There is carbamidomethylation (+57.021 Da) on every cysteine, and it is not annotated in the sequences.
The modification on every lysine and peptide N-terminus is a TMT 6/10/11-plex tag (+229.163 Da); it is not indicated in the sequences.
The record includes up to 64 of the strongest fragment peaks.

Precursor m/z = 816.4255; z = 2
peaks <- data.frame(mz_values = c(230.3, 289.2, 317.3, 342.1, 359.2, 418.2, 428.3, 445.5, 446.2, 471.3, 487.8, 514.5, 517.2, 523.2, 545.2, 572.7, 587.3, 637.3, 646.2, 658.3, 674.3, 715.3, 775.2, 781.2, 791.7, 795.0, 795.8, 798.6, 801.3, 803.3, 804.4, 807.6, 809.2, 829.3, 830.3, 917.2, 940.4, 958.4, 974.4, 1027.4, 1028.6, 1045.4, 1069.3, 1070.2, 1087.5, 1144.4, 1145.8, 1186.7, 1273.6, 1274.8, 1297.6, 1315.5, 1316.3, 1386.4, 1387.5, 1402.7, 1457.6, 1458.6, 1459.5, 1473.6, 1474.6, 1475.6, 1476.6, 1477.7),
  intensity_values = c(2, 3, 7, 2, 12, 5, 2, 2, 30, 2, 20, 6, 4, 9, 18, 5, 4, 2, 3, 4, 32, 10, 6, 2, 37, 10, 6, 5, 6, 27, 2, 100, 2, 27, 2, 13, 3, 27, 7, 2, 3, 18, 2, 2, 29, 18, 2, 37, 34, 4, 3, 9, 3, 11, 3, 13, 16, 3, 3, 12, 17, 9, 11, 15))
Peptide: SEVEENGAVEIAR
Probability: 99%
Lower-ranked matches: none
Modifications: only the fixed ones | Calculated monoisotopic mass: 1630.8365 Da | Backbone bonds with an ion: 12 of 12 | Observed mass: 1630.836 Da | Order not fixed by the main ion series: none
Explained peaks:
289.2  a(1)
317.3  b(1)
342.1  y(3)-NH3
359.2  y(3)
418.2  a(2)
428.3  b(2)-H2O
446.2  b(2)
517.2  a(3)
545.2  b(3)
587.3  y(5)
646.2  a(4)
674.3  b(4)
715.3  y(7)
775.2  a(5)
803.3  b(5)
804.4  b(5) M+1
807.6  prec-H2O 2+
829.3  y(8)
830.3  y(8) M+1
917.2  b(6)
940.4  y(9)-H2O
958.4  y(9)
974.4  b(7)
1027.4  b(8)-H2O
1028.6  b(8)-NH3
1045.4  b(8)
1087.5  y(10)
1144.4  b(9)
1186.7  y(11)
1273.6  b(10)
1274.8  b(10) M+1
1297.6  y(12)-H2O
1315.5  y(12)
1386.4  b(11)
1387.5  b(11) M+1
1457.6  b(12)
1458.6  b(12) M+1

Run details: Sample: Mus musculus. The digesting enzyme was trypsin. Fragmentation used: CID. Fragments were measured at unit resolution, so match them within 0.5 m/z.